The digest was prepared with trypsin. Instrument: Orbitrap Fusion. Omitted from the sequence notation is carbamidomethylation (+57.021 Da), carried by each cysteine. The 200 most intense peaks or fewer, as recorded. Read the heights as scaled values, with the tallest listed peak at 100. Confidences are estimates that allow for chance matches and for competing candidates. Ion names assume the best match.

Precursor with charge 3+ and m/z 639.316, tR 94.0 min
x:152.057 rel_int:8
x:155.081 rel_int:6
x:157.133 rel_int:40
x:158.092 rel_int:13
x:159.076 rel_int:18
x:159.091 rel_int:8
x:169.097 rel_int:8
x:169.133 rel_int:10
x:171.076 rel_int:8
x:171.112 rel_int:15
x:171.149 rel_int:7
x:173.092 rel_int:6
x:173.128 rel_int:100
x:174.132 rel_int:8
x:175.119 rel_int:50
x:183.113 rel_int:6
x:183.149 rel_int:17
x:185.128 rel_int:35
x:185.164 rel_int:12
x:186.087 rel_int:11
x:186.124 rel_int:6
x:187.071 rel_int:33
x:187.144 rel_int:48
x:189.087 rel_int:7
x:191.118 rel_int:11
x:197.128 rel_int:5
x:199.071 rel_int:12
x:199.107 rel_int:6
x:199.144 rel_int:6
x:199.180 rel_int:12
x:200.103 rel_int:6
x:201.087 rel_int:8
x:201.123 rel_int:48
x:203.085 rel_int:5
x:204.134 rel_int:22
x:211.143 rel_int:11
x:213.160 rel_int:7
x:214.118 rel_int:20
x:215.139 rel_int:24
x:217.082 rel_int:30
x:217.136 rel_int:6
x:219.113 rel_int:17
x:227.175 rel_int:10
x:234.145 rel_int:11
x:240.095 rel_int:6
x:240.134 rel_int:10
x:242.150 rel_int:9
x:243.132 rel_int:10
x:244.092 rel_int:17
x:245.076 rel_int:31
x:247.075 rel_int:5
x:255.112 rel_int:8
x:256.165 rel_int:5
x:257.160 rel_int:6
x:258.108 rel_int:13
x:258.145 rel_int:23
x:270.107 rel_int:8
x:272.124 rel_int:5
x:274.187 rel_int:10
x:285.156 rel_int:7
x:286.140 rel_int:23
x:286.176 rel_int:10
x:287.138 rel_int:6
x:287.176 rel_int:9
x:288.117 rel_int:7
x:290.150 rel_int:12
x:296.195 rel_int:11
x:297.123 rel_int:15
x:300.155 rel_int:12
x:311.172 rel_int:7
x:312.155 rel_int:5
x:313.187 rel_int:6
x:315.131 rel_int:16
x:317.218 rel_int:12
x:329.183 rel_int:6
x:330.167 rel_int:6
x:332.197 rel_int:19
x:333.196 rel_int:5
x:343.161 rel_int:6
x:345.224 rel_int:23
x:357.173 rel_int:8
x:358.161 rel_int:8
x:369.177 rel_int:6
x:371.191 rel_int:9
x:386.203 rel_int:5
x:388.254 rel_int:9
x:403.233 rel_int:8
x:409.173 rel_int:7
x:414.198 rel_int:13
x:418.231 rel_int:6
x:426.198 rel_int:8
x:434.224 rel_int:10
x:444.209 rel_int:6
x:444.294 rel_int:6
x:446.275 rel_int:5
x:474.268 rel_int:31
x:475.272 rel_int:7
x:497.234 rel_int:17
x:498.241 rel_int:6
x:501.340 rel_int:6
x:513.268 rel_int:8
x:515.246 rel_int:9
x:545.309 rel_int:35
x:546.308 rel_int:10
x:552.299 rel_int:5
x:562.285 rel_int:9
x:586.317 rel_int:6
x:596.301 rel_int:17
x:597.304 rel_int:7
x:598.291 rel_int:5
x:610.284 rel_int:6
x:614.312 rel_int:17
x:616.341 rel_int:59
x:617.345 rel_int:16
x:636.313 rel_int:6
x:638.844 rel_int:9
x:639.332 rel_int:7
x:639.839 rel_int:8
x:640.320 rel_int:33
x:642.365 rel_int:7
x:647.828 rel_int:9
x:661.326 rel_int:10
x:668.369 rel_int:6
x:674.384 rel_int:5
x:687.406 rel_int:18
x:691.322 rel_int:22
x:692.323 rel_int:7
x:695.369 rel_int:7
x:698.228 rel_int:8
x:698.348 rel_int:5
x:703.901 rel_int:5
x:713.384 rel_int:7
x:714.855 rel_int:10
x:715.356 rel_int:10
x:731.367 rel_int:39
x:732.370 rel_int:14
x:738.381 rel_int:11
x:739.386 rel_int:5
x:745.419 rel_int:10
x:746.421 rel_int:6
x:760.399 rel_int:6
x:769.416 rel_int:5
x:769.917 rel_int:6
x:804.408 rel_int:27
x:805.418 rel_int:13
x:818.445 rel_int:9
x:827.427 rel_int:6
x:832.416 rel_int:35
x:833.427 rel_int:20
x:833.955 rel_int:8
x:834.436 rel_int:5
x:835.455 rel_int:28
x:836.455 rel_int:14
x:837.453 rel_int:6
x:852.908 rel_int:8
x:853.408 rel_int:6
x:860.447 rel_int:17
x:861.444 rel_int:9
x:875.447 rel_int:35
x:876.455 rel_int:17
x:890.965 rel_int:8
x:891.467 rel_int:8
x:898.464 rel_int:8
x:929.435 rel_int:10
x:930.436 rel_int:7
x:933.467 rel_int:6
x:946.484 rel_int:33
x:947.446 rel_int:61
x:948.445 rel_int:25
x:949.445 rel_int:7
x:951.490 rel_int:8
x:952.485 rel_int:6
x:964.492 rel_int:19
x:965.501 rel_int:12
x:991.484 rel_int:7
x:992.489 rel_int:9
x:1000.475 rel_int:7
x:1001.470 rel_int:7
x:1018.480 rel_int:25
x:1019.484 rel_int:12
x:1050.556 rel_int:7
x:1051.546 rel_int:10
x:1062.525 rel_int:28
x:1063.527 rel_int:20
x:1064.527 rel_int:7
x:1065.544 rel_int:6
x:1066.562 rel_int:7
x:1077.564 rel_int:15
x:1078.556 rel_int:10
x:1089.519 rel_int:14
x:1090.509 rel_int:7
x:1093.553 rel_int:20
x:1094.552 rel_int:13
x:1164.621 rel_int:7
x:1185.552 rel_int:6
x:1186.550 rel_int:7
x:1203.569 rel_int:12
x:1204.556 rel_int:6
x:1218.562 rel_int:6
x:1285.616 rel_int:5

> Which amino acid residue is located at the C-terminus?
Arginine (R).

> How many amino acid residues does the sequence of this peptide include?
20 residues.

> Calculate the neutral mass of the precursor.
Subtract 1.00728 from the m/z and multiply the result by 3: 1914.926 Da.

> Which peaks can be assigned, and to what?
175.119 [y1], 274.187 [y2], 345.224 [y3], 474.268 [y4], 545.309 [y5], 616.341 [y6], 731.367 [y7], 832.416 [y8], 947.446 [y9], 1018.480 [y10], 1089.519 [y11], 1203.569 [y12], 201.123 [b2], 258.145 [b3], 329.183 [b4], 444.209 [b5], 515.246 [b6], 614.312 [b7], 713.384 [b8], 827.427 [b9], 898.464 [b10], 158.092 [y1-NH3], 257.160 [y2-NH3], 929.435 [y9-H2O], 1000.475 [y10-H2O], 183.113 [b2-H2O], 240.134 [b3-H2O], 311.172 [b4-H2O], 426.198 [b5-H2O], 497.234 [b6-H2O], 596.301 [b7-H2O], 695.369 [b8-H2O], 951.490 [b11-H2O], 173.128 [a2], 586.317 [a7], 242.150 [int(LGA)], 244.092 [int(GAD)], 258.108 [int(ADA)], 270.107 [int(ADT-H2O)], 272.124 [int(AAE)], 285.156 [int(VNA)], 286.140 [int(DAV)], 288.117 [int(ADT)], 300.155 [int(EAV)], 313.187 [int(VVN)], 315.131 [int(GADA)], 343.161 [int(AAEA)], 371.191 [int(AEAV)], 174.132 [a2+i], 475.272 [y4+i], 498.241 [b6-H2O+i], 546.308 [y5+i], 597.304 [b7-H2O+i], 617.345 [y6+i], 732.370 [y7+i], 833.427 [y8+i], 834.436 [y8+2i], 930.436 [y9-H2O+i], 948.445 [y9+i], 949.445 [y9+2i], 952.485 [b11-H2O+i], 1001.470 [y10-H2O+i], 1019.484 [y10+i]

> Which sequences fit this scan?
SLGADAVVNAADTDAAEAVR (99%)
Probably mixed in: LSLEPSVYLEK (2+, m/z 639.35): 552.299 [y4], 835.455 [y7], 964.492 [y8], 1164.621 [y10]